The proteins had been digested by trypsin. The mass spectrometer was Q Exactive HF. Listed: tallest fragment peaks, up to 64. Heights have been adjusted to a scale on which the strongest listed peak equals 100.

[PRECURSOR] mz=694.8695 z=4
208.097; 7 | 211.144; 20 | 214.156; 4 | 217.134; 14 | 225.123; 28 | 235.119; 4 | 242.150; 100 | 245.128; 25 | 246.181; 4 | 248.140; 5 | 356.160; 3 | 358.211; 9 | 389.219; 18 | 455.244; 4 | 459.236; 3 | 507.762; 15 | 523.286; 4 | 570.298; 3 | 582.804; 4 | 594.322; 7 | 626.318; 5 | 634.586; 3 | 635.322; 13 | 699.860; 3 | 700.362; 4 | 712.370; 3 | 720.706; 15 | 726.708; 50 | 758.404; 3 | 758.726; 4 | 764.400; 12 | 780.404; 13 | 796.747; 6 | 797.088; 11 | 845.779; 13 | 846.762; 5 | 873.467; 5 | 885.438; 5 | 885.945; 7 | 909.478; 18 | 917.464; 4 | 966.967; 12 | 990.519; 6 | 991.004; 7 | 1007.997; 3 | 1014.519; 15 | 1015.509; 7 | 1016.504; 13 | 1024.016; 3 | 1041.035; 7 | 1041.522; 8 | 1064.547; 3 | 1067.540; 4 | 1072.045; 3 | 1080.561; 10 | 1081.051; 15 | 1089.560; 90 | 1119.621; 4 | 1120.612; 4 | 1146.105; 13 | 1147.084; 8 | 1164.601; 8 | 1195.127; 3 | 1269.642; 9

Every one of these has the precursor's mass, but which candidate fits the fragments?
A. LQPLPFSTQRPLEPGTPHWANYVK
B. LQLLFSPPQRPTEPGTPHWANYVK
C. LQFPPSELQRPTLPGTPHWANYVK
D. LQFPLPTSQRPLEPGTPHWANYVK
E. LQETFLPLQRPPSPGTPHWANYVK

Option: D; peptide: LQFPLPTSQRPLEPGTPHWANYVK.

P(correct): 99%
Peak annotations:
- 246.181: y2
- 523.286: y4
- 594.322: y5
- 780.404: y6
- 917.464: y7
- 459.236: y7²⁺
- 1014.519: y8
- 507.762: y8²⁺
- 1269.642: y11
- 635.322: y11²⁺
- 990.519: y17²⁺
- 1041.035: y18²⁺
- 1089.560: y19²⁺
- 726.708: y19³⁺
- 1146.105: y20²⁺
- 764.400: y20³⁺
- 796.747: y21³⁺
- 845.779: y22³⁺
- 634.586: y22⁴⁺
- 242.150: b2
- 389.219: b3
- 626.318: y11-H2O²⁺
- 1080.561: y19-H2O²⁺
- 1081.051: y19-NH3²⁺
- 225.123: b2-NH3
- 873.467: b16-NH3²⁺
- 214.156: a2
- 211.144: internal-PL
- 217.134: internal-FP-CO
- 235.119: internal-PH
- 245.128: internal-FP
- 358.211: internal-FPL
- 570.298: internal-PTSQR
- 797.088: y21³⁺ 13C